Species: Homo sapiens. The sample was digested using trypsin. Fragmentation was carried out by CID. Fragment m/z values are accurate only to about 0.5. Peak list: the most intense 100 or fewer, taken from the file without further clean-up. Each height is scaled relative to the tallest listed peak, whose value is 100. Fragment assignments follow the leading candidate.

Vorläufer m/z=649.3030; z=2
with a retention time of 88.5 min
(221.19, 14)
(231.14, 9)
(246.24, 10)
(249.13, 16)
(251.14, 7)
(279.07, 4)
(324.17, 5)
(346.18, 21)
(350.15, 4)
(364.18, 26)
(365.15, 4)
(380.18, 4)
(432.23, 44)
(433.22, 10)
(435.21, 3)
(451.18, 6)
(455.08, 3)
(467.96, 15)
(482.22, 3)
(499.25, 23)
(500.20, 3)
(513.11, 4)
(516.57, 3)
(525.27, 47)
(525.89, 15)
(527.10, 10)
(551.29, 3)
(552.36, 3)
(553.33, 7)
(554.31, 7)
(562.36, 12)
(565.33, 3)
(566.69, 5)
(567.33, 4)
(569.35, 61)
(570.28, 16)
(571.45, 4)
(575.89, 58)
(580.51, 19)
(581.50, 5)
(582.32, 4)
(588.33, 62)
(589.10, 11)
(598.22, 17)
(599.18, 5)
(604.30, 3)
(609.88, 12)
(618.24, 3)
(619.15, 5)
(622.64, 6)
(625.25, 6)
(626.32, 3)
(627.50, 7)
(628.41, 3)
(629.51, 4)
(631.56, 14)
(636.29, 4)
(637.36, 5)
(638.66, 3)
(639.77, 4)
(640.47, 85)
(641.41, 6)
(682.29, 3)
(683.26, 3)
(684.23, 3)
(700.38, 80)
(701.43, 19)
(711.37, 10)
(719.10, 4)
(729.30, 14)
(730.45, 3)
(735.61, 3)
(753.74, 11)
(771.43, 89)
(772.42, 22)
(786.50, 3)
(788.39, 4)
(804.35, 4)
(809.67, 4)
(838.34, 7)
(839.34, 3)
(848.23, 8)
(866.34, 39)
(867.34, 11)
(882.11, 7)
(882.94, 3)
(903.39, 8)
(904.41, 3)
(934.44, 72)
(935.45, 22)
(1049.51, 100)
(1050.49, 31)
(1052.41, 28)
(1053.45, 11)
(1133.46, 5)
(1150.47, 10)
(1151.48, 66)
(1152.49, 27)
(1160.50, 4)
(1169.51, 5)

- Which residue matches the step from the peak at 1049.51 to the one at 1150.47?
  Taking the difference yields 100.96, in agreement with threonine (T), residue mass 101.05.

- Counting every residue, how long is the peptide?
  10 amino acid residues.

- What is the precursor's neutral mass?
  1296.591 Da, which is the difference m/z − 1.00728 multiplied by 2.

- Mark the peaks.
  246.24 is y2 +VK, 432.23 is y3 +W, 569.35 is y4 +H, 700.38 is y5 +M, 771.43 is y6 +A, 934.44 is y7 +Y, 467.96 is y7^2, 1049.51 is y8 +D, 525.27 is y8^2, 1150.47 is y9 +T, 575.89 is y9^2, 249.13 is b2 +FT, 364.18 is b3 +D, 598.22 is b5 +YA, 729.30 is b6 +M, 866.34 is b7 +H, 1052.41 is b8 +W, 1151.48 is b9 +V, 551.29 is y4-H2O, 231.14 is b2-H2O, 346.18 is b3-H2O, 711.37 is b6-H2O, 221.19 is a2, 499.25 is a4, 838.34 is a7, 640.47 is precursor-H2O^2, 365.15 is b3+i, 433.22 is y3+i, 570.28 is y4+i, 599.18 is b5+i, 701.43 is y5+i, 730.45 is b6+i, 772.42 is y6+i, 867.34 is b7+i, 935.45 is y7+i, 1050.49 is y8+i, 1053.45 is b8+i, 1152.49 is b9+i

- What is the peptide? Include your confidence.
  1. FTDYAMHWVK, firm, 99%

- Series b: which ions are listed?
  b2, b3, b5, b6, b7, b8 and b9.

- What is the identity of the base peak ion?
  The peak at m/z 1049.51 is the ion y8, which here means the last 8 residues (DYAMHWVK), charge 1+.

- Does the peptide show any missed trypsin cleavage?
  There are none.